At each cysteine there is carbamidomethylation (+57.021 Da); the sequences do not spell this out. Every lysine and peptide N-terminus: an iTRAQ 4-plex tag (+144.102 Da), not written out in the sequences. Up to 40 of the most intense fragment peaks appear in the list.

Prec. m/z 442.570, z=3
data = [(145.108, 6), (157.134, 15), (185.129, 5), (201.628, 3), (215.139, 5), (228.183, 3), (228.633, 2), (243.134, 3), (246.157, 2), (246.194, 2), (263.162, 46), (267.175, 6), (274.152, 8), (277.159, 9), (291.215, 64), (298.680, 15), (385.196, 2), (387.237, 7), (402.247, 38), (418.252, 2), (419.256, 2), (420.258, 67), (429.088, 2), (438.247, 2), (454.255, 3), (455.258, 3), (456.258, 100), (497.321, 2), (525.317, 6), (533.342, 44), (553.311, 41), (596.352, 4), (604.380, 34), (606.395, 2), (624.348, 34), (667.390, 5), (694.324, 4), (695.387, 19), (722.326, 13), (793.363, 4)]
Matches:
  ELS[+79.9663]PAALEK | 99%
Modified residues: phosphorylation on S3
Elemental formula: C50[13C]6H97N12[15N]2O20P
Share of listed intensity explained: 82%
Backbone bonds with an ion: 6 of 8
From protein: Surfeit locus protein 6 (SURF6, O75683)
Position in protein: 136-144
Protein's organism: Homo sapiens
Neutral mass: 1324.688 Da
Residues the ladder does not order: S3-A5
Peak annotations:
145.108  intact tag
157.134  int AL-CO
185.129  int AL
201.628  y_2-H2O^2
215.139  int LE-CO
243.134  int LE
246.157  a_1
267.175  y_3^2
274.152  b_1
291.215  y_1
387.237  b_2
402.247  y_2-H2O
420.258  y_2
456.258  b_3-H3PO4
533.342  y_3
553.311  b_4-H3PO4
604.380  y_4
624.348  b_5-H3PO4
695.387  b_6-H3PO4
722.326  b_5
793.363  b_6

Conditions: Species: Homo sapiens. The sample: strain: HCT116; material: cells; extract: IMAC phosphopeptide enrichment; itraq mix: metastatic clone (116, 117) and non-metastatic parent clone (114, 115). Protein cleavage by trypsin. MS used: LTQ Orbitrap Velos.